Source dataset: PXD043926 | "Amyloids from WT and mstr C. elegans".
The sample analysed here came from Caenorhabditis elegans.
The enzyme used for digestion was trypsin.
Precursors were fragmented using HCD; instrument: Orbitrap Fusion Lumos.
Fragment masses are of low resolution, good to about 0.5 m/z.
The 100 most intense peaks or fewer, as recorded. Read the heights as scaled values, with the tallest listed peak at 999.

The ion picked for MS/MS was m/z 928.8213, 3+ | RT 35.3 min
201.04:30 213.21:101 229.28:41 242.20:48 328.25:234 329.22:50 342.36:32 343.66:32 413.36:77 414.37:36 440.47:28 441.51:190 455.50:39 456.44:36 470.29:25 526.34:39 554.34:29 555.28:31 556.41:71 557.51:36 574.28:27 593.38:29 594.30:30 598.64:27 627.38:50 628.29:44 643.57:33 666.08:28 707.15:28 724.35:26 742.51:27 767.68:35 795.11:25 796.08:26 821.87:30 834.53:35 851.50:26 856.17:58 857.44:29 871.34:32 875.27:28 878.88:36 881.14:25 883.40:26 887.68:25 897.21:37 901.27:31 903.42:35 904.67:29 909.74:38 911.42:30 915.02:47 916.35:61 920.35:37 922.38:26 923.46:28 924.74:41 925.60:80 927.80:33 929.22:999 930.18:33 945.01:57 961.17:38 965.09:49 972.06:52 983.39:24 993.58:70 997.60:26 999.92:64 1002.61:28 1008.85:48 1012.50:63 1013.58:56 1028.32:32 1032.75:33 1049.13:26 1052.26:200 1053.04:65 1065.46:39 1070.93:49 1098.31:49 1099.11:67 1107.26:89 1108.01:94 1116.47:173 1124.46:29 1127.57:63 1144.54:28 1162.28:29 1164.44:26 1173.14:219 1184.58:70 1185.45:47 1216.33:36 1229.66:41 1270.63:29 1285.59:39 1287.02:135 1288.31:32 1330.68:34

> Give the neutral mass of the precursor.
The m/z less the proton mass (1.00728), all multiplied by 3, is 2783.442 Da.

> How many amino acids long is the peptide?
Residues: 27.

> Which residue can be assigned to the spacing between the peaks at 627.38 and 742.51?
The gap amounts to 115.13; the matching residue is aspartate (D) at residue mass 115.03.

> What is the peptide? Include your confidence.
IVDILQSQGEITAMTGDGVNDAPALKK
Confidence: 99%

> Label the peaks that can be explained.
mz,ion
556.41,y5
627.38,y6
742.51,y7
1012.50,y10
1127.57,y11
1184.58,y12
1285.59,y13
643.57,y13²⁺
795.11,y16²⁺
851.50,y17²⁺
1008.85,y20²⁺
1052.26,y21²⁺
1116.47,y22²⁺
1287.02,y25²⁺
213.21,b2
328.25,b3
554.34,b5
965.09,b19²⁺
441.51,b4 or y4-H2O
1185.45,y12 13C

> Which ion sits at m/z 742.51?
Identity of m/z 742.51: y7 - the last 7 residues (DAPALKK), charge 1+.

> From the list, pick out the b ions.
b2, b3, b5 and b19.

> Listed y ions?
y5, y6, y7, y10, y11, y12, y13, y16, y17, y20, y21, y22 and y25.